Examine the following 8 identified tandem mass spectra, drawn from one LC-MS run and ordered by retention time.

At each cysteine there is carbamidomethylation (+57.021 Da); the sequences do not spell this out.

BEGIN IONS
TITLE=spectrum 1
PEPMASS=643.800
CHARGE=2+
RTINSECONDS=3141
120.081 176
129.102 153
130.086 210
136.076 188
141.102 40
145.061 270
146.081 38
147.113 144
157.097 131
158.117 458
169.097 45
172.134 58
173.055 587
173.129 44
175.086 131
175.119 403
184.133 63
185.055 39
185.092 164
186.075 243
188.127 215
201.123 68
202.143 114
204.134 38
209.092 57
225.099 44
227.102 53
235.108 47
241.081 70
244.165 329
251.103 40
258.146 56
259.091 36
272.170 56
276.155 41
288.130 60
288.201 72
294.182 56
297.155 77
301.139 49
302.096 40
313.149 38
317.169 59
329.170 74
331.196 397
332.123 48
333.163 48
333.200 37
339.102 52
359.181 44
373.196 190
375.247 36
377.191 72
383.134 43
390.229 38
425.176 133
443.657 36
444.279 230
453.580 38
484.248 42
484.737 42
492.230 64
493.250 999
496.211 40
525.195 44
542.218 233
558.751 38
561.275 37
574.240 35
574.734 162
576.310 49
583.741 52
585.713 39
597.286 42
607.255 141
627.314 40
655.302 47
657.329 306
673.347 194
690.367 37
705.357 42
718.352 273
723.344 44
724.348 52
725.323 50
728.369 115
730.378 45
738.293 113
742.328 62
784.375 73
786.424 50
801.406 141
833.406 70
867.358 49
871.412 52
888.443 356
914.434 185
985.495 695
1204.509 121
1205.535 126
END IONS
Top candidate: (carb)-EEPSQNDISPK (highly likely)
Explained intensity: 43%
Measured neutral mass: 1285.585 Da
Annotated peaks: 129.10 -> y1-18; 130.09 -> y1-17; 145.06 -> a1; 147.11 -> y1; 173.06 -> b1; 244.17 -> y2; 302.10 -> b2; 313.15 -> internal PSQ; 331.20 -> y3; 444.28 -> y4; 484.25 -> y9-18^2; 484.74 -> y9-17^2; 493.25 -> y9^2; 542.22 -> internal PSQND; 655.30 -> internal PSQNDI; 673.35 -> y6; 784.38 -> y7-17; 801.41 -> y7; 871.41 -> y8-17; 888.44 -> y8; 985.50 -> y9

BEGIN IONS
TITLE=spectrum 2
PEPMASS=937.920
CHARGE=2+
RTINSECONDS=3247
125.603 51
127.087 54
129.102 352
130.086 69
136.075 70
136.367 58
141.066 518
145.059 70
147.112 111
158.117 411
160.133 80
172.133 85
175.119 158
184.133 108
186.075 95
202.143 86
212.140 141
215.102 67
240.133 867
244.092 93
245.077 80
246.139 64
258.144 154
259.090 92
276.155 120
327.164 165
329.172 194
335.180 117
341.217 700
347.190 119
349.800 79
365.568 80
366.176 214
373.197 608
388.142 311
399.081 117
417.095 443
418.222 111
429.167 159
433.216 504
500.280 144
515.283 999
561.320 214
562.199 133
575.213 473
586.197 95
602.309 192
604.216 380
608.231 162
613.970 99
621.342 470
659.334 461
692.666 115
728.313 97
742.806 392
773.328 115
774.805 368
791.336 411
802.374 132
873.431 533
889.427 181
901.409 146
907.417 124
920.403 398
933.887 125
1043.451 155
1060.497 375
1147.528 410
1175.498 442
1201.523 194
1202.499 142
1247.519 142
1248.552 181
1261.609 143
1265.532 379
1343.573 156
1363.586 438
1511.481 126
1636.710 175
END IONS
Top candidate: (carb)-PVSGQDTSGNTEGSPAAEK (almost certain)
Explained intensity: 37%
Measured neutral mass: 1873.825 Da
Annotated peaks: 129.10 -> y1-18; 130.09 -> y1-17; 141.07 -> b1; 147.11 -> y1; 212.14 -> a2; 240.13 -> b2; 258.14 -> y2-18; 276.16 -> y2; 327.16 -> b3; 347.19 -> y3; 366.18 -> b4-18; 388.14 -> internal SGQD; 418.22 -> y4; 515.28 -> y5; 602.31 -> y6; 659.33 -> y7; 728.31 -> b7; 889.43 -> y9; 1043.45 -> y11-17; 1060.50 -> y11; 1147.53 -> y12; 1248.55 -> y13; 1363.59 -> y14

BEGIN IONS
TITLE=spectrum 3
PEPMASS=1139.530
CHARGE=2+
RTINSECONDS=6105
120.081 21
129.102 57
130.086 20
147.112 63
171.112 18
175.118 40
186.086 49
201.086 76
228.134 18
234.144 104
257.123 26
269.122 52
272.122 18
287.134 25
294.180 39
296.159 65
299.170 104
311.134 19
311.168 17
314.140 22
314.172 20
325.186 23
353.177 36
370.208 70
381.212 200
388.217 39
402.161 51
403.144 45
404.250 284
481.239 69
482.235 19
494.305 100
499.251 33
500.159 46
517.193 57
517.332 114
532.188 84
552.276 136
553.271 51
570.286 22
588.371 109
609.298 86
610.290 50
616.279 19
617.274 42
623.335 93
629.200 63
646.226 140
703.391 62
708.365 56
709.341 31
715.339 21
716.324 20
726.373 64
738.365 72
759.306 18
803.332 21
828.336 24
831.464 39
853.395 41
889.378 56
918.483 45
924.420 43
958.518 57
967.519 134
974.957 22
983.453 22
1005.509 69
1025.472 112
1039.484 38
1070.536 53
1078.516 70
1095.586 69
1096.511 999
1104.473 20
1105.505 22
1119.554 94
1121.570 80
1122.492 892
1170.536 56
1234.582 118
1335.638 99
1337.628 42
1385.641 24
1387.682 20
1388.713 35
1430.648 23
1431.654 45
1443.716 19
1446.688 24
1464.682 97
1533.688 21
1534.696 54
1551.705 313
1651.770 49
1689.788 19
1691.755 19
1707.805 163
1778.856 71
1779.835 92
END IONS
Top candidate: EALGQAGVSETDNSSQDALGLSK picked at isotope +1 (highly likely)
Explained intensity: 41%
Measured neutral mass: 2277.045 Da (M+1 peak)
Annotated peaks: 129.10 -> y1-18; 130.09 -> y1-17; 147.11 -> y1; 201.09 -> b2; 228.13 -> internal AGV; 234.14 -> y2; 257.12 -> internal GQA; 296.16 -> b3-18; 299.17 -> internal LGQ; 314.17 -> b3; 353.18 -> b4-18; 370.21 -> internal ALGQ; 402.16 -> internal SQDA; 404.25 -> y4; 481.24 -> b5-18; 499.25 -> b5; 517.33 -> y5; 552.28 -> b6-18; 570.29 -> b6; 588.37 -> y6; 609.30 -> b7-18; 610.29 -> b7-17; 703.39 -> y7; 708.37 -> b8-18; 709.34 -> b8-17; 726.37 -> b8; 831.46 -> y8; 918.48 -> y9; 1005.51 -> y10; 1025.47 -> b11-18; 1119.55 -> y11; 1234.58 -> y12; 1335.64 -> y13; 1446.69 -> y14-18; 1464.68 -> y14; 1533.69 -> y15-18; 1534.70 -> y15-17; 1551.71 -> y15; 1689.79 -> y17-18; 1707.81 -> y17; 1778.86 -> y18

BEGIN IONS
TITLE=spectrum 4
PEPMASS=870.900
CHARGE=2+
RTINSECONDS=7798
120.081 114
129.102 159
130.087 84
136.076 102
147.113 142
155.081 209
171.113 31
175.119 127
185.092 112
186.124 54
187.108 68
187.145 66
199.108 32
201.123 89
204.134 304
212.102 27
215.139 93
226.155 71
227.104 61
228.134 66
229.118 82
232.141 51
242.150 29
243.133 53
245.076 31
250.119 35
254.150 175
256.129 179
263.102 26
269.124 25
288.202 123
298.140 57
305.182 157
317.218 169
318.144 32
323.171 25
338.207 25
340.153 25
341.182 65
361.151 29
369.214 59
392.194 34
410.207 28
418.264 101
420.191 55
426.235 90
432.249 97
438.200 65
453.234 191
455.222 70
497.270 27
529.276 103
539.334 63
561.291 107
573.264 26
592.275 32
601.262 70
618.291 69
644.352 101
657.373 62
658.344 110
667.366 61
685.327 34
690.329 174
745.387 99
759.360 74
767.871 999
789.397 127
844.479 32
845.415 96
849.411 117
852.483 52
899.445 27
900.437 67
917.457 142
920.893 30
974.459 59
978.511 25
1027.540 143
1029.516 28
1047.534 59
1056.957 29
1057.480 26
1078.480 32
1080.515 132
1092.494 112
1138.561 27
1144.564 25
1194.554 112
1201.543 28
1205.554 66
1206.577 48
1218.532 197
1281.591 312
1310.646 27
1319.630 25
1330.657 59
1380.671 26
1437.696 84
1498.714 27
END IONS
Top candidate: (carb)-YPGVSNYQVEEDIGK (almost certain)
Explained intensity: 45%
Measured neutral mass: 1739.785 Da
Annotated peaks: 129.10 -> y1-18; 130.09 -> y1-17; 136.08 -> immonium Y; 147.11 -> y1; 186.12 -> y2-18; 187.11 -> y2-17; 204.13 -> y2; 254.15 -> internal PGV; 317.22 -> y3; 341.18 -> internal PGVS; 361.15 -> b3; 432.25 -> y4; 455.22 -> internal PGVSN; 561.29 -> y5; 618.29 -> internal PGVSNY; 690.33 -> y6; 759.36 -> y14-17^2; 767.87 -> y14^2; 789.40 -> y7; 899.45 -> y8-18; 900.44 -> y8-17; 917.46 -> y8; 1080.52 -> y9; 1194.55 -> y10; 1281.59 -> y11; 1380.67 -> y12; 1437.70 -> y13

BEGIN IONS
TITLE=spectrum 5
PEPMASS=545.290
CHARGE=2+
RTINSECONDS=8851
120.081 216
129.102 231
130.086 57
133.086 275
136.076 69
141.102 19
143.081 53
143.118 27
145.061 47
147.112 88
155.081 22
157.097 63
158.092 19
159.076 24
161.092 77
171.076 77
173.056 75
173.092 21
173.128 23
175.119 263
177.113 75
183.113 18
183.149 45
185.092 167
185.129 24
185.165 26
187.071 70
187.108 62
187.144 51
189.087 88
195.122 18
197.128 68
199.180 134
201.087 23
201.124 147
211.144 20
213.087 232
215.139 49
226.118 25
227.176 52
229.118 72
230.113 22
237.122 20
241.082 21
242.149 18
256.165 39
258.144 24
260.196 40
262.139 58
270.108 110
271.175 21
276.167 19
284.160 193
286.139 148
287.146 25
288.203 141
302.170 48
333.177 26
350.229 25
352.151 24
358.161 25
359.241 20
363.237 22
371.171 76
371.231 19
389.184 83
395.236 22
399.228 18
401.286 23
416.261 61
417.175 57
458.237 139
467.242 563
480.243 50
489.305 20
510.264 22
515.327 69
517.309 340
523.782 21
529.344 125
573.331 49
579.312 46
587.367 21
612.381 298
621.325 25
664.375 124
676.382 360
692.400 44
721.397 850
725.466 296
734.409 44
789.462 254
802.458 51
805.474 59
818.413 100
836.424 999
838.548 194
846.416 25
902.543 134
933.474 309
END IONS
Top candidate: (carb)-LPDGFTQLR (highly likely)
Explained intensity: 50%
Measured neutral mass: 1088.565 Da
Annotated peaks: 120.08 -> immonium F; 129.10 -> a1; 145.06 -> internal DG-28; 157.10 -> b1; 158.09 -> y1-17; 173.06 -> internal DG; 175.12 -> y1; 185.09 -> internal PD-28; 213.09 -> internal PD; 230.11 -> internal TQ; 242.15 -> internal QL; 270.11 -> internal PDG; 271.18 -> y2-17; 288.20 -> y2; 416.26 -> y3; 417.18 -> internal PDGF; 458.24 -> y8-18^2; 467.24 -> y8^2; 517.31 -> y4; 664.38 -> y5; 721.40 -> y6; 818.41 -> y7-18; 836.42 -> y7; 933.47 -> y8

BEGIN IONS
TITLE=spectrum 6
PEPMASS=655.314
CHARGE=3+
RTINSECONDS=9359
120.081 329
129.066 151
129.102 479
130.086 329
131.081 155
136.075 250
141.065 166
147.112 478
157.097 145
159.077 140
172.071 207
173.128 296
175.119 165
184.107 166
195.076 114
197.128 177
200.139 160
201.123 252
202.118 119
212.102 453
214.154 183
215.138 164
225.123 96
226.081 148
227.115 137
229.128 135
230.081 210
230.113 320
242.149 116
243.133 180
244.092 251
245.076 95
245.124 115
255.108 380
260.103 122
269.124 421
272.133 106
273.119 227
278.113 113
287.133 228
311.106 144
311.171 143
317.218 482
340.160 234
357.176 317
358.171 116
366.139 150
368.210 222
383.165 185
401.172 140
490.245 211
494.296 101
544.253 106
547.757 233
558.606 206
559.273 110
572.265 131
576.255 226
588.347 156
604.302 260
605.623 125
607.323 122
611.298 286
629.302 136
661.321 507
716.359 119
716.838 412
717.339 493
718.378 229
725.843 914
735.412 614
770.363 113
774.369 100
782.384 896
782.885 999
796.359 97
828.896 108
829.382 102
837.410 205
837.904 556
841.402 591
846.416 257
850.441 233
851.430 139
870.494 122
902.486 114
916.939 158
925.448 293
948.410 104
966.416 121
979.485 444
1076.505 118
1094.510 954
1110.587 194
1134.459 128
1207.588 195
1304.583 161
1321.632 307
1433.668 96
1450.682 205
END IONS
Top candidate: (carb)-AGTQIENIDEDFRDGLK (almost certain)
Explained intensity: 69%
Measured neutral mass: 1962.920 Da
Annotated peaks: 120.08 -> immonium F; 129.10 -> y1-18; 130.09 -> y1-17; 131.08 -> internal GT-28; 141.07 -> internal GT-18; 147.11 -> y1; 159.08 -> internal GT; 172.07 -> b2; 202.12 -> internal TQ-28; 212.10 -> internal TQ-18; 214.15 -> internal QI-28; 215.14 -> internal IE-28; 225.12 -> internal IE-18; 226.08 -> internal EN-18; 230.11 -> internal TQ; 242.15 -> internal QI; 243.13 -> internal IE; 244.09 -> internal EN; 245.08 -> internal DE; 245.12 -> a3; 255.11 -> b3-18; 269.12 -> internal GTQ-18; 272.13 -> internal RD; 273.12 -> b3; 287.13 -> internal GTQ; 317.22 -> y3; 357.18 -> internal IEN; 368.21 -> y6^2; 383.17 -> b4-18; 401.17 -> b4; 490.25 -> y8^2; 547.76 -> y9^2; 588.35 -> y5; 604.30 -> y10^2; 661.32 -> y11^2; 716.84 -> y12-18^2; 717.34 -> y12-18^2 13C; 725.84 -> y12^2; 735.41 -> y6; 782.38 -> y13^2; 782.89 -> y13^2 13C; 837.41 -> y14-18^2; 837.90 -> y14-17^2; 846.42 -> y14^2; 850.44 -> y7; 916.94 -> y16-17^2; 925.45 -> y16^2; 979.49 -> y8; 1076.51 -> y9-18; 1094.51 -> y9; 1207.59 -> y10; 1321.63 -> y11; 1450.68 -> y12

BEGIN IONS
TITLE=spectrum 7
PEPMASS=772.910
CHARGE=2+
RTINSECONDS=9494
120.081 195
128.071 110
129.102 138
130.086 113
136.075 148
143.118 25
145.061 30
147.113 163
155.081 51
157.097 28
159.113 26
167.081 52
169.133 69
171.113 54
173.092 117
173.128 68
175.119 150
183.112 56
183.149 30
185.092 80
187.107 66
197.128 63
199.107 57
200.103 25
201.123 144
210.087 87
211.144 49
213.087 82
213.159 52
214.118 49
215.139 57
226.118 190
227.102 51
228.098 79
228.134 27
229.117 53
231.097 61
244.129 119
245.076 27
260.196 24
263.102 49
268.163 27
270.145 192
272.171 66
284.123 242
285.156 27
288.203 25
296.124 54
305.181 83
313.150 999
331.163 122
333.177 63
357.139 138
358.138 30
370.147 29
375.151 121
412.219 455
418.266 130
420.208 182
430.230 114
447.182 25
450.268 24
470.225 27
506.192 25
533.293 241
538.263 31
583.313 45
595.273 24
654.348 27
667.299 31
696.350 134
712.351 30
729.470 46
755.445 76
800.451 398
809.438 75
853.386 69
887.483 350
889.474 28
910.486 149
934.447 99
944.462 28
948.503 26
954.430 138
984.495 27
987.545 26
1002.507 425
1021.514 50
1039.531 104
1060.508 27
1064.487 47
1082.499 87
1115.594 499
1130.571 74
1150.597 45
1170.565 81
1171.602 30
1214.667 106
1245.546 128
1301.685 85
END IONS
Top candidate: (carb)-SISVIDSPGILSGEK (almost certain)
Explained intensity: 56%
Measured neutral mass: 1543.805 Da
Annotated peaks: 129.10 -> y1-18; 130.09 -> y1-17; 143.12 -> internal GI-28; 145.06 -> internal SG; 147.11 -> y1; 155.08 -> internal PG; 157.10 -> internal SP-28; 159.11 -> internal SV-28; 167.08 -> internal SP-18; 171.11 -> internal GI; 173.13 -> internal IS-28; 183.11 -> internal IS-18; 185.09 -> internal SP; 187.11 -> internal SV; 201.12 -> internal IS; 213.16 -> internal VI; 226.12 -> b2-18; 229.12 -> internal ID; 244.13 -> b2; 268.16 -> internal PGI; 313.15 -> b3-18; 331.16 -> b3; 333.18 -> y3; 357.14 -> internal DSPG; 412.22 -> b4-18; 420.21 -> y4; 430.23 -> b4; 533.29 -> y5; 800.45 -> y8; 887.48 -> y9; 984.50 -> y10-18; 1002.51 -> y10; 1115.59 -> y11; 1214.67 -> y12; 1301.69 -> y13

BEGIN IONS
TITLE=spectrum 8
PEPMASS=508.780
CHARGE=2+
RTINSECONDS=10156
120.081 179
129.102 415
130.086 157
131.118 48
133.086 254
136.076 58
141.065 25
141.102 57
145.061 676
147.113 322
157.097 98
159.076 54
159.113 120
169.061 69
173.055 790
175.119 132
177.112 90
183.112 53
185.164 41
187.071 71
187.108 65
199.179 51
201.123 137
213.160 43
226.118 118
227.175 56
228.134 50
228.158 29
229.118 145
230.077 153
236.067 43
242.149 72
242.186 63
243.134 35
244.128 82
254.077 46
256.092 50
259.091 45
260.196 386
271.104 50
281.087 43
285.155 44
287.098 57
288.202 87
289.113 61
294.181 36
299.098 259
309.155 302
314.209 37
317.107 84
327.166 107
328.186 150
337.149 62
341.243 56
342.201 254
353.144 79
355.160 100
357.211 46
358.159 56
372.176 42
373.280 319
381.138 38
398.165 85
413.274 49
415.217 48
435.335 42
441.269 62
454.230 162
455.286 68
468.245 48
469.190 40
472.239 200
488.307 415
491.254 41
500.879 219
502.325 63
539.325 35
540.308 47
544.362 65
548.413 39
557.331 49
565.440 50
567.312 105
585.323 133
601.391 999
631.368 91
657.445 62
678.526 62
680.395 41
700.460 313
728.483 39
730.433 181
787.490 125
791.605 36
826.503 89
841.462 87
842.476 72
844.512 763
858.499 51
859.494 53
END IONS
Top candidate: (carb)-EGSVLDILK (almost certain)
Explained intensity: 62%
Measured neutral mass: 1015.545 Da
Annotated peaks: 129.10 -> y1-18; 130.09 -> y1-17; 145.06 -> a1; 147.11 -> y1; 159.11 -> internal SV-28; 173.06 -> b1; 185.16 -> internal VL-28; 187.11 -> internal SV; 199.18 -> internal IL-28; 201.12 -> internal LD-28; 213.16 -> internal VL; 226.12 -> internal GSV-18; 227.18 -> internal IL; 229.12 -> internal LD; 230.08 -> b2; 242.19 -> y2-18; 244.13 -> internal GSV; 260.20 -> y2; 289.11 -> a3; 299.10 -> b3-18; 317.11 -> b3; 328.19 -> internal VLD; 342.20 -> internal LDI; 357.21 -> internal GSVL; 373.28 -> y3; 398.17 -> b4-18; 415.22 -> internal SVLD; 441.27 -> internal VLDI; 455.29 -> internal LDIL; 488.31 -> y4; 601.39 -> y5; 700.46 -> y6; 787.49 -> y7; 826.50 -> y8-18; 844.51 -> y8

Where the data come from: organism=Homo sapiens. Conditions of this sample: run type: fraction series; strain: HEK293; material: cells; dose: 250 µg peptide; fraction: 01. Protease used: trypsin. The peptide ions were fragmented by HCD.